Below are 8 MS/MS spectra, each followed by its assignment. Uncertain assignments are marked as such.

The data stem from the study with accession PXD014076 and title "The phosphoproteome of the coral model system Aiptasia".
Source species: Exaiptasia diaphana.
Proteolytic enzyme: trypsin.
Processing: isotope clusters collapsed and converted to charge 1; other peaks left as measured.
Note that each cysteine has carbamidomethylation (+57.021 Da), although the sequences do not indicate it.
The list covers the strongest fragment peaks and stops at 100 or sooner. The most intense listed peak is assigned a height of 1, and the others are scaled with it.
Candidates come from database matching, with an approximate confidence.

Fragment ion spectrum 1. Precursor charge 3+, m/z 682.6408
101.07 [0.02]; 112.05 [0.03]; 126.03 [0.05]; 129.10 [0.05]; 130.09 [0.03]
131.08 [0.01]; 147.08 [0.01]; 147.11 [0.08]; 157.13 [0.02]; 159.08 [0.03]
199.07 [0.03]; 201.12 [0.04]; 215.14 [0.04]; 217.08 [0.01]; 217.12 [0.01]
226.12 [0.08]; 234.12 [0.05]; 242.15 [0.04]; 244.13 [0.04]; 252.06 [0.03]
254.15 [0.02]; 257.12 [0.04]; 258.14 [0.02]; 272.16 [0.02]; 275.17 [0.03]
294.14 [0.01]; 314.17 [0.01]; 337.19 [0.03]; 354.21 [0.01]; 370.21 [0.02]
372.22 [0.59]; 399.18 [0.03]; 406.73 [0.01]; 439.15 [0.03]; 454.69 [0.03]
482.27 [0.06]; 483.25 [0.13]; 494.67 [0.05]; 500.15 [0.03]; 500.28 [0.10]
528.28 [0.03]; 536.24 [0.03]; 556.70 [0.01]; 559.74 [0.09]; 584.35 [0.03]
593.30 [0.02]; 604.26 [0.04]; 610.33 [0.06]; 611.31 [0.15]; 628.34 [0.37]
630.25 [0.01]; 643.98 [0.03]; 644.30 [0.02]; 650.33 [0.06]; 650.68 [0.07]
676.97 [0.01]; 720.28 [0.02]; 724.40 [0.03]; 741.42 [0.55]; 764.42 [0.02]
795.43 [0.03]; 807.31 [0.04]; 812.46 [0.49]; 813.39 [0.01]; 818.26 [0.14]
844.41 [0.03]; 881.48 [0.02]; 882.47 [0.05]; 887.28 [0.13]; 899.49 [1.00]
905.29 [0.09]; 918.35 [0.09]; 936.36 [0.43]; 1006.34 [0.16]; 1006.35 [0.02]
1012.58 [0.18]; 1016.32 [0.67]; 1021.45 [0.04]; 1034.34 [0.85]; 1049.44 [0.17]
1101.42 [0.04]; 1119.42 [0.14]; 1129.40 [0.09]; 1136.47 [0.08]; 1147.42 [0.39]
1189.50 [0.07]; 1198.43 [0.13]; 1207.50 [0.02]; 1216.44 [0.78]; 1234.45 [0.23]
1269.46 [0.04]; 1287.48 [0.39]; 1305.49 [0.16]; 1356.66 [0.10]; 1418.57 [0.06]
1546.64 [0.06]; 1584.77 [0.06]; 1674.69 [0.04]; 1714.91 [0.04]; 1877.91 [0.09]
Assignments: y1 at 147.11, y2 at 275.17, y3 at 372.22, y4 at 500.28, y5 at 628.34, y6 at 741.42, y7 at 812.46, y7^2+ at 406.73, y8 at 899.49, y9 at 1012.58, b3 at 399.18, b4 at 536.24, b6 at 818.26, b7 at 905.29, b8 at 1034.34, b9 at 1147.42, b10 at 1234.45, b11 at 1305.49, b12 at 1418.57, b13 at 1546.64, b14 at 1674.69, y1-H2O at 129.10, y1-NH3 at 130.09, y2-NH3 at 258.14, y3-H2O at 354.21, y4-H2O at 482.27, y4-NH3 at 483.25, y5-NH3 at 611.31, y6-NH3 at 724.40, y7-NH3 at 795.43, y8-H2O at 881.48, y8-NH3 at 882.47, b6-H3PO4 at 720.28, b7-H3PO4 at 807.31, b7-H2O at 887.28, b8-H3PO4 at 936.36, b8-H2O at 1016.32, b9-H3PO4 at 1049.44, b9-H2O at 1129.40, b10-H3PO4 at 1136.47, b10-H2O at 1216.44, b11-H3PO4 at 1207.50, b11-H2O at 1287.48, b11-H3PO4^2+ at 604.26, a2 at 234.12, a8 at 1006.34, a9 at 1119.42, prec-NH3^3+ at 676.97, int SA-CO at 131.08, int SA at 159.08, int SE-H2O at 199.07, int LS at 201.12, int SE at 217.08, int QP at 226.12, int LQ at 242.15, int LSA-H2O at 254.15, int QQ at 257.12, int LSA at 272.16, int LQQ at 370.21, immonium Q at 101.07
Peptide matches:
1) NFHHS(ph)DSELSALQQPQK, 98%
Observed mass: 2044.901 Da

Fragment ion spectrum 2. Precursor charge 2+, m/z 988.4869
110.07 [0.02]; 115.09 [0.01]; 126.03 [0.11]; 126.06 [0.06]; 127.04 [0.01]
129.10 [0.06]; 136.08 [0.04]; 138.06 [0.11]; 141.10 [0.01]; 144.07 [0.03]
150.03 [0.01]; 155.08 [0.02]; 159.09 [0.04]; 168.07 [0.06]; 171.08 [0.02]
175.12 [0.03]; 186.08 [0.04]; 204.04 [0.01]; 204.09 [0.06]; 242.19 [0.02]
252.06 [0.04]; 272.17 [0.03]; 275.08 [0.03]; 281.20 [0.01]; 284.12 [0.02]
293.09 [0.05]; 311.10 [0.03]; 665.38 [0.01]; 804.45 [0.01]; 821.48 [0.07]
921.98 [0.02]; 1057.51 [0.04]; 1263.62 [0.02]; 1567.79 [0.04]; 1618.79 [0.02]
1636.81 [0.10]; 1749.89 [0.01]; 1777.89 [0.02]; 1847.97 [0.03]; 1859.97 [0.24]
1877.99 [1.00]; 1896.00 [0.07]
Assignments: y1 at 175.12, y2 at 272.17, y6 at 821.48, y13 at 1567.79, b2 at 242.19, y6-NH3 at 804.45, y10-NH3 at 1263.62, y14-H3PO4 at 1636.81, y15-H3PO4 at 1749.89, b10-H3PO4 at 1057.51
Peptide matches:
1) KLS(ph)SSISEQDFFVRPR, 80%
2) KLSS(ph)SISEQDFFVRPR, 5%
Same sequence; the site is what is uncertain.
Observed mass: 1974.959 Da

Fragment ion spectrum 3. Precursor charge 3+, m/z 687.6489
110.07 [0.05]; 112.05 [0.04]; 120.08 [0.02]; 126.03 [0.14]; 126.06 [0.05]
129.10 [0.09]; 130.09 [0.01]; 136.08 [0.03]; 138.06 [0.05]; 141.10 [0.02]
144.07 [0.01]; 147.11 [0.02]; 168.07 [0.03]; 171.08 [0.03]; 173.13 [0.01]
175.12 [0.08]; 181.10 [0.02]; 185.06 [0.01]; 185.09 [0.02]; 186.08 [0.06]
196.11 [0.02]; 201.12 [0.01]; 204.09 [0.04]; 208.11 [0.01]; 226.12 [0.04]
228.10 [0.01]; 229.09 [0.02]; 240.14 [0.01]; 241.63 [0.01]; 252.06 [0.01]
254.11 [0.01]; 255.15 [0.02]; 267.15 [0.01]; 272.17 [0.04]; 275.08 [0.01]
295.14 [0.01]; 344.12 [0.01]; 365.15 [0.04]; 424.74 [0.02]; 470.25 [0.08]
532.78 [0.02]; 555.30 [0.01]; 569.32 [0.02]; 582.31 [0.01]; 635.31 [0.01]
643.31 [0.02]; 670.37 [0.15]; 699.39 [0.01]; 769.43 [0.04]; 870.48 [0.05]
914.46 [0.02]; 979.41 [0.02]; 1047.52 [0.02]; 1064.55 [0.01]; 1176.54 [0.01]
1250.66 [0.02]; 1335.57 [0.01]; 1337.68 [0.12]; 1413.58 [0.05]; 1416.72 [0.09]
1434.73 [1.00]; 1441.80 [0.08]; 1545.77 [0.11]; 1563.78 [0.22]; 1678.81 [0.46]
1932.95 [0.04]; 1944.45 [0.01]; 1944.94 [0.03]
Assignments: y1 at 175.12, y2 at 272.17, y7^2+ at 424.74, y9 at 1064.55, y9^2+ at 532.78, y10^2+ at 582.31, y11 at 1250.66, y12 at 1337.68, y13 at 1434.73, y14 at 1563.78, y15 at 1678.81, y2-NH3 at 255.15, y5-NH3 at 555.30, y9-NH3 at 1047.52, y13-H2O at 1416.72, y14-H2O at 1545.77, int PS at 185.09, immonium Y at 136.08
Peptide matches:
1) S(ph)SKDEPSSVSEYLGSRPR, 60%
2) SS(ph)KDEPSSVSEYLGSRPR, 35%
Same sequence; the site is what is uncertain.
Observed mass: 2059.925 Da

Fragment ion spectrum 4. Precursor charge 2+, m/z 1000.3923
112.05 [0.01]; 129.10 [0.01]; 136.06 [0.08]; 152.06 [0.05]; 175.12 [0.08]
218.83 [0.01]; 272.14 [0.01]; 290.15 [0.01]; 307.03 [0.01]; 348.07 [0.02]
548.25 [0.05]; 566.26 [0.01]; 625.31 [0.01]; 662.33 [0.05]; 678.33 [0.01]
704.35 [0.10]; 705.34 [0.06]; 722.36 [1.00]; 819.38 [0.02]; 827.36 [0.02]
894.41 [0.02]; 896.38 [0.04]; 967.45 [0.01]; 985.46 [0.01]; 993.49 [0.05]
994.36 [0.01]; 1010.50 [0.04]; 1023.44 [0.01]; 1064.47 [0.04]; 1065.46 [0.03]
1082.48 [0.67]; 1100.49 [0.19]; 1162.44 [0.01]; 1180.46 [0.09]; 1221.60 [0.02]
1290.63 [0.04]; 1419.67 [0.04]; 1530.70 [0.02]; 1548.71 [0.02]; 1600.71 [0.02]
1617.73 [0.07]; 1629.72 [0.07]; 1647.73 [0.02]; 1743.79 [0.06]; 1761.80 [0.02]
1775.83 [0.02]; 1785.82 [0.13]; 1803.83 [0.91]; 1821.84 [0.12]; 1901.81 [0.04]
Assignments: y1 at 175.12, y2 at 290.15, y5 at 625.31, y6 at 722.36, y8 at 993.49, y10 at 1221.60, y2-H2O at 272.14, y6-H2O at 704.35, y6-NH3 at 705.34, y7-H2O at 819.38, y11-H3PO4 at 1290.63, y12-H3PO4 at 1419.67, y13-H3PO4 at 1548.71, b10-H3PO4 at 1180.46, int PPTHD at 548.25
Peptide matches:
1) S(ph)VSEES(ph)IDRDPPTHDR, 75%
2) S(ph)VS(ph)EESIDRDPPTHDR, 15%
3) SVS(ph)EES(ph)IDRDPPTHDR, 10%
Same sequence; the site is what is uncertain.
Observed mass: 1998.770 Da

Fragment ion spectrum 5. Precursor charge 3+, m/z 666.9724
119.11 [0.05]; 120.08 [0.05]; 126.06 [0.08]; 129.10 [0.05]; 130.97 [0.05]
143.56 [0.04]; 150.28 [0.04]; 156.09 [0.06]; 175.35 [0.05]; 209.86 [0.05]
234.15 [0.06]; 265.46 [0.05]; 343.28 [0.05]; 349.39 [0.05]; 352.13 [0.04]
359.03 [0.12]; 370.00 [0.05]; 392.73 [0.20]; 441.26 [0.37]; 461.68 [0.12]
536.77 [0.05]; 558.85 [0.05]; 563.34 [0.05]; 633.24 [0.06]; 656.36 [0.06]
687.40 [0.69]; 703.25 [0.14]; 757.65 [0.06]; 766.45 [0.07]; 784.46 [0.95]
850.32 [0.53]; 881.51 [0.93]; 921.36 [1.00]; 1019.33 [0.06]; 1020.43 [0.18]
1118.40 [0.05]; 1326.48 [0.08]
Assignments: y2 at 234.15, y6 at 687.40, y7 at 784.46, y7^2+ at 392.73, y8 at 881.51, y8^2+ at 441.26, b8 at 1019.33, b9 at 1118.40, y1-H2O at 129.10, y7-H2O at 766.45, b6-H3PO4 at 703.25, b6-H3PO4^2+ at 352.13, b7-H3PO4 at 850.32, b8-H3PO4 at 921.36, b9-H3PO4 at 1020.43, immonium F at 120.08
Peptide matches:
1) S(ph)MSYHDFAVPPPKVESK, 75%
2) SMS(ph)YHDFAVPPPKVESK, 15%
Same sequence; the site is what is uncertain.
Observed mass: 1997.895 Da

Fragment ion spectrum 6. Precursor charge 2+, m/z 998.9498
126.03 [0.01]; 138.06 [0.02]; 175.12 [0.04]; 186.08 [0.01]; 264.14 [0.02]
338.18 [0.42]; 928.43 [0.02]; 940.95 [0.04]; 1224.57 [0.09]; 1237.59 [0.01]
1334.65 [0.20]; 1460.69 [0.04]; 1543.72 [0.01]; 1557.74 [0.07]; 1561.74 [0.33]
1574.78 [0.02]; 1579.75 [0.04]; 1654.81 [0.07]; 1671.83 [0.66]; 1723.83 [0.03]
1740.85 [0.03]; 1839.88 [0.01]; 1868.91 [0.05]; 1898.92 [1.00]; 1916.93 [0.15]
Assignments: y1 at 175.12, y2 at 338.18, y7 at 928.43, y10 at 1224.57, y13 at 1574.78, y14 at 1671.83, y12-NH3 at 1460.69, y13-NH3 at 1557.74, y14-NH3 at 1654.81, y15-H3PO4 at 1740.85, b15-H3PO4 at 1561.74
Peptide matches:
1) SAS(ph)PPPRPAQPTNYDYR, 80%
2) S(ph)ASPPPRPAQPTNYDYR, 10%
Same sequence; the site is what is uncertain.
Observed mass: 1995.885 Da

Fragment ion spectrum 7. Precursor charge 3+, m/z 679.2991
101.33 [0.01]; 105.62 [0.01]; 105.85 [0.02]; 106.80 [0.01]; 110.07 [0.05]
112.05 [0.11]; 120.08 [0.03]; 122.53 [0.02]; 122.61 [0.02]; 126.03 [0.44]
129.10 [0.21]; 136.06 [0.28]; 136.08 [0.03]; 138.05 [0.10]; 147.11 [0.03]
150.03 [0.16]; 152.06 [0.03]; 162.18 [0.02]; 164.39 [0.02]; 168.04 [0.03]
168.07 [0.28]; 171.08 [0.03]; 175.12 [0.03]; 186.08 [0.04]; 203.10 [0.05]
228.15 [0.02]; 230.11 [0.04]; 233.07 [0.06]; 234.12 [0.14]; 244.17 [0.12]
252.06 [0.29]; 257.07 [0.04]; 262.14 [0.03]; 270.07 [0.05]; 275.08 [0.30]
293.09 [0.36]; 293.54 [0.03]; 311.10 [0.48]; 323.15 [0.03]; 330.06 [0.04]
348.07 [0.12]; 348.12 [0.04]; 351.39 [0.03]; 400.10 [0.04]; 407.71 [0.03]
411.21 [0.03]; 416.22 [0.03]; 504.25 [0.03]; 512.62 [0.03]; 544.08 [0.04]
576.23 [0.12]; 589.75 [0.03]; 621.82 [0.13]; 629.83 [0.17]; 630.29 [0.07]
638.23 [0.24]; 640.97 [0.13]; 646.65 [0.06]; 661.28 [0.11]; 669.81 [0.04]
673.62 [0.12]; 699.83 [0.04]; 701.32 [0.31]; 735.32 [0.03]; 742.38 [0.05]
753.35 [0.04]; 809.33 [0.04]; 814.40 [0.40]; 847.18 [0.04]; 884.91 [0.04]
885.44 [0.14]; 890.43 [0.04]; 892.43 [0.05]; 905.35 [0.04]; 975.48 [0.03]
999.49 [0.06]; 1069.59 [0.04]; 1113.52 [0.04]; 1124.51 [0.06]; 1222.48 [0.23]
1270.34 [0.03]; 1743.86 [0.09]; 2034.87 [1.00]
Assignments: y1 at 147.11, y2 at 262.14, y6 at 701.32, y7 at 814.40, y7^2+ at 407.71, y8 at 885.44, y9 at 999.49, y10 at 1113.52, y13^2+ at 699.83, b2 at 228.15, b5 at 638.23, b10^2+ at 576.23, b11 at 1222.48, y1-H2O at 129.10, b4-H3PO4 at 411.21, b5-NH3^2+ at 311.10, b8-H2O at 905.35, b11-H3PO4 at 1124.51, prec-NH3^3+ at 673.62, immonium H at 110.07
Peptide matches:
1) RAS(ph)NEPSTNNALSQSHDK, 99%
Observed mass: 2034.875 Da

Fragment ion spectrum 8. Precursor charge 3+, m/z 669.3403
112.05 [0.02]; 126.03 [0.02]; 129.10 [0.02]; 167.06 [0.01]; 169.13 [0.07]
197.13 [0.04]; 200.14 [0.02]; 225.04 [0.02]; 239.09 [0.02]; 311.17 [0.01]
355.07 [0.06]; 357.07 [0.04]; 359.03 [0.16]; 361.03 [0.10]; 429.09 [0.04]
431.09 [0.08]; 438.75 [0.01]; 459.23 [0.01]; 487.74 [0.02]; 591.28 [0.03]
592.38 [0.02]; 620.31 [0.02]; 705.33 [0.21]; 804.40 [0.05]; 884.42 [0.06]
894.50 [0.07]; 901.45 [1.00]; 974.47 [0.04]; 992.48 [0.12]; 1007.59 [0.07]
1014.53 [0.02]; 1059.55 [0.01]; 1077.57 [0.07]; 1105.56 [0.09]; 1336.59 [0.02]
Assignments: y5 at 591.28, y6 at 705.33, y7 at 804.40, y8 at 901.45, y9 at 1014.53, b2 at 200.14, b10 at 992.48, b11 at 1105.56, y8-NH3 at 884.42, b6-H3PO4 at 592.38, b9-H2O^2+ at 459.23, b10-H3PO4 at 894.50, b10-H2O at 974.47, b10-H2O^2+ at 487.74, b11-H3PO4 at 1007.59, a11 at 1077.57, int PV-CO at 169.13, int PV at 197.13, int PVN at 311.17
Peptide matches:
1) AKS(ph)PILSGTGIPVNSTNNR, 80%
2) AKSPILS(ph)GTGIPVNSTNNR, 5%
Same sequence; the site is what is uncertain.
Observed mass: 2004.999 Da